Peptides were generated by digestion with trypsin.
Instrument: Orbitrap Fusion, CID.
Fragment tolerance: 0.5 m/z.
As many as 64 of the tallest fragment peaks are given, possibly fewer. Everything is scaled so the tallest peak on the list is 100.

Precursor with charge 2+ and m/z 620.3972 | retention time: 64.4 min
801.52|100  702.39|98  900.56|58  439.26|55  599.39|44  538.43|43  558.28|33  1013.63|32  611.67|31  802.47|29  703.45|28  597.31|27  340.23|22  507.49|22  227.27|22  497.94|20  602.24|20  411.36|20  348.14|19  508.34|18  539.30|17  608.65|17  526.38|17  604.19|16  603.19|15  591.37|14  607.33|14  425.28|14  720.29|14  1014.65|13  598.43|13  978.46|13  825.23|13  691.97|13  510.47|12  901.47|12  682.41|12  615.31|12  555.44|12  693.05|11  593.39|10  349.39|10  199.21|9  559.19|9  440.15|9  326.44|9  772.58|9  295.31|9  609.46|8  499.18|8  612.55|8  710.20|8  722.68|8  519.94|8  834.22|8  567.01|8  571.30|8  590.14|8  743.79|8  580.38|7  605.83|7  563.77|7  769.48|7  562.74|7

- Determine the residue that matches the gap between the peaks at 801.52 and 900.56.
  Between the peaks lies a gap of 99.04, matching valine (V), for which the residue mass is 99.07.

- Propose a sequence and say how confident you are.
  #1 LLLVVSGPLGSGK	very strong, 99%

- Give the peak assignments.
  m/z 199.21: a2
m/z 227.27: b2
m/z 340.23: b3
m/z 348.14: y4
m/z 411.36: a4
m/z 439.26: b4
m/z 440.15: b4 13C
m/z 507.49: y11²⁺
m/z 510.47: a5
m/z 538.43: b5
m/z 539.30: b5 13C
m/z 558.28: y6
m/z 559.19: y6 13C
m/z 563.77: y12²⁺
m/z 611.67: precursor-H2O²⁺
m/z 615.31: y7
m/z 682.41: b7
m/z 702.39: y8
m/z 703.45: y8 13C
m/z 801.52: y9
m/z 802.47: y9 13C
m/z 900.56: y10
m/z 901.47: y10 13C
m/z 1013.63: y11
m/z 1014.65: y11 13C

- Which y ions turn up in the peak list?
  y4, y6, y7, y8, y9, y10, y11 and y12.

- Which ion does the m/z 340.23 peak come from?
  It is b3 at m/z 340.23: the first 3 residues (LLL), charge 1+.

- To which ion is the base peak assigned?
  Ion: y9. m/z: 801.52. Corresponds to the last 9 residues (VSGPLGSGK), charge 1+.